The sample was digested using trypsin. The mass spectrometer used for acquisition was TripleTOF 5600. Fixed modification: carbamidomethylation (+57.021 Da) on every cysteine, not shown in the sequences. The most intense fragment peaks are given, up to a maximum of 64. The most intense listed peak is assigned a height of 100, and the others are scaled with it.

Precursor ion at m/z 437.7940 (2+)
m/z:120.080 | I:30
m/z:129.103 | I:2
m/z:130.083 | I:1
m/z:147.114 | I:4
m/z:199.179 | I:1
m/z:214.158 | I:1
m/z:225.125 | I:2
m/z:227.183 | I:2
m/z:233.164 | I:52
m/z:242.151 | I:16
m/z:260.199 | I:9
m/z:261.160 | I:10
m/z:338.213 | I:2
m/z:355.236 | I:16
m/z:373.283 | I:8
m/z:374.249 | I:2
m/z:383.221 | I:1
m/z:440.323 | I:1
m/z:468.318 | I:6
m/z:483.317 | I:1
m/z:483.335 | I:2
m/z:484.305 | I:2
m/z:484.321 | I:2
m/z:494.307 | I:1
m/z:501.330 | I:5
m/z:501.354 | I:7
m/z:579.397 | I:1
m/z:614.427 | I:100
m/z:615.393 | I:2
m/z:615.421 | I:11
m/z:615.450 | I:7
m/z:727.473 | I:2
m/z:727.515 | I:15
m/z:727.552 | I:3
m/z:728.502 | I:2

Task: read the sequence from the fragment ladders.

The 2+ precursor at m/z 437.7940 corresponds to a neutral mass of 873.573 Da.

Stepping through the y ions from the C-terminus, beginning from water plus a proton (19.018):
y1 147.114: +128.096 = K
y2 260.199: +113.085 = L/I
y3 373.283: +113.084 = L/I
y5 614.427: +241.144 = tentatively L/I + Q, order unknown
y6 727.515: +113.088 = L/I
Gap between the last y ion and the whole peptide (MH+): 147.07 = F

With a proton (1.007) as the starting point, the b ladder from the N-terminus reads:
b2 261.160: +260.153 = tentatively F + L/I, order unknown
b3 374.249: +113.089 = L/I
b5 615.393: +241.144 = tentatively L/I + Q, order unknown
From the last b ion up to MH+ less water: 241.18 = tentatively K + L/I, order unknown

Joining the ladders at b 374.249 and y 373.283: 128.06 = Q

It matches FILQLLK, which is 873.569 Da by calculation. The mass differences alone cannot distinguish L from I.

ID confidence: firm
Annotated peaks:
* 147.114 = y1
* 260.199 = y2
* 373.283 = y3
* 614.427 = y5
* 727.515 = y6
* 261.160 = b2
* 374.249 = b3
* 615.393 = b5
* 129.103 = y1-H2O
* 483.335 = y4-H2O
* 484.321 = y4-NH3
* 233.164 = a2
* 214.158 = int(LQ-CO)
* 242.151 = int(LQ)
* 355.236 = int(ILQ)
* 468.318 = int(ILQL)
* 120.080 = Imm-F